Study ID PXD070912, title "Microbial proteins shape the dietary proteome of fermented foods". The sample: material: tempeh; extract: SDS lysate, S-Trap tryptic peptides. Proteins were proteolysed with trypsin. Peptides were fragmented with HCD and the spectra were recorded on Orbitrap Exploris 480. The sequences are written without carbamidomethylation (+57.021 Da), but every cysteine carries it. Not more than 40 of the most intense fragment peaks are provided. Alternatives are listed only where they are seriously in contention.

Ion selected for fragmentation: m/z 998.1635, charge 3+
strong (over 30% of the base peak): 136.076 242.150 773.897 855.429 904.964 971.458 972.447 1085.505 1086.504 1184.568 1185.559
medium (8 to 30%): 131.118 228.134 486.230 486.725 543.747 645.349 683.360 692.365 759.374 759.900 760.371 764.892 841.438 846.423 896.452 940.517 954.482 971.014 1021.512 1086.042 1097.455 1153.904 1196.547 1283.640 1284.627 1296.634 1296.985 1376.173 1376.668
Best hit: LQSGDALRVPSGTTYYVVNPDNNENLR
Conf.: 90%
Competing matches: none in contention
PTMs: none | Molecular formula: C128H202N38O45 | Error: +0.0 ppm | Matched intensity: 63% | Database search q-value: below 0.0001 | Precursor neutral mass: 2991.469 Da | Residues whose order the peaks leave open: L1-Q2, S3-V9, P10-T14, P20-D21, N22-R27
Labelled peaks: y8 971.458, y9 isotope 1086.504, y9 1085.505, b16^2+ 855.429, y10 1184.568, Y immonium 136.076, b17^2+ 904.964, b2 242.150, b15^2+ 773.897, b15-H2O^2+ 764.892, y25^2+ isotope 1376.668, y8^2+ 486.230, b9 940.517, int. NL 228.134, b14-H2O^2+ 683.360, b16-H2O^2+ 846.423, y11 1283.640, y6 759.374, y25^2+ 1376.173, b14^2+ 692.365, b17-NH3^2+ 896.452